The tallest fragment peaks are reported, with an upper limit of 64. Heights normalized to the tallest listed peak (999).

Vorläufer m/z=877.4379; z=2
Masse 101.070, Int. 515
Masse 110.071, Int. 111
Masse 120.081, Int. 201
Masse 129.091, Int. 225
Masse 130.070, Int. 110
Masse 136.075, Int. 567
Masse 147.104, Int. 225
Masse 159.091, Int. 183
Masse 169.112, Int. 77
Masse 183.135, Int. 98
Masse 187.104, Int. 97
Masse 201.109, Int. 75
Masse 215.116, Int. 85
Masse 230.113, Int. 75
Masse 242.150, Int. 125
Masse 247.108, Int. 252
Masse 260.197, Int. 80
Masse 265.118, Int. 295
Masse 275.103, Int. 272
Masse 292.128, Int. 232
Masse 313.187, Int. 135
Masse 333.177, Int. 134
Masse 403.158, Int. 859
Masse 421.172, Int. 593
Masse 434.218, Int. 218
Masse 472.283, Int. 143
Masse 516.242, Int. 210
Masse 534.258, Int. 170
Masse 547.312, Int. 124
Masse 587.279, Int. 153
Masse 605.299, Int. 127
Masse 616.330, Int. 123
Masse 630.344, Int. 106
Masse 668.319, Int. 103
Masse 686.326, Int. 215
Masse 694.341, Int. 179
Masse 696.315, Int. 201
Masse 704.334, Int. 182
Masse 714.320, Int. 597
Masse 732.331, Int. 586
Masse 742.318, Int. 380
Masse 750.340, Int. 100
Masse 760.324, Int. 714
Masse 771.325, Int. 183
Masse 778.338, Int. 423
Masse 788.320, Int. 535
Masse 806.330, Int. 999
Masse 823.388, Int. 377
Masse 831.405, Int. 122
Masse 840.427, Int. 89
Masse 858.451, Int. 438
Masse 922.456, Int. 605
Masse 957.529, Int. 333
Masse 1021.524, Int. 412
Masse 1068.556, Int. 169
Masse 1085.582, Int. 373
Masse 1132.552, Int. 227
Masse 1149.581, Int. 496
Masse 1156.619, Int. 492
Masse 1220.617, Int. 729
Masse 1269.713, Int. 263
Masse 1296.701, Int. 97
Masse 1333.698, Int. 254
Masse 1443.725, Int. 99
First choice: EYQLAQVVEM[Oxidation]LTGEK, probability 99%
Modified residues: oxidation on M10 | Elemental formula: C76H124N18O27S | Monoisotopic mass: 1752.8604 Da | Explained intensity: 54% | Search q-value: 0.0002 | Precursor neutral mass: 1752.861 Da
Assigned peaks: 333.177 (y3) | 434.218 (y4) | 547.312 (y5) | 694.341 (y6) | 823.388 (y7) | 922.456 (y8) | 1021.524 (y9) | 1149.581 (y10) | 1220.617 (y11) | 1333.698 (y12) | 421.172 (b3) | 534.258 (b4) | 605.299 (b5) | 630.344 (y6-CH4SO) | 858.451 (y8-CH4SO) | 957.529 (y9-CH4SO) | 1085.582 (y10-CH4SO) | 1132.552 (y10-NH3) | 1156.619 (y11-CH4SO) | 1269.713 (y12-CH4SO) | 275.103 (b2-H2O) | 403.158 (b3-H2O) | 516.242 (b4-H2O) | 587.279 (b5-H2O) | 265.118 (a2) | 313.187 (int QLA) | 101.070 (imm(Q)) | 136.075 (imm(Y))

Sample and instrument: Enzyme: trypsin.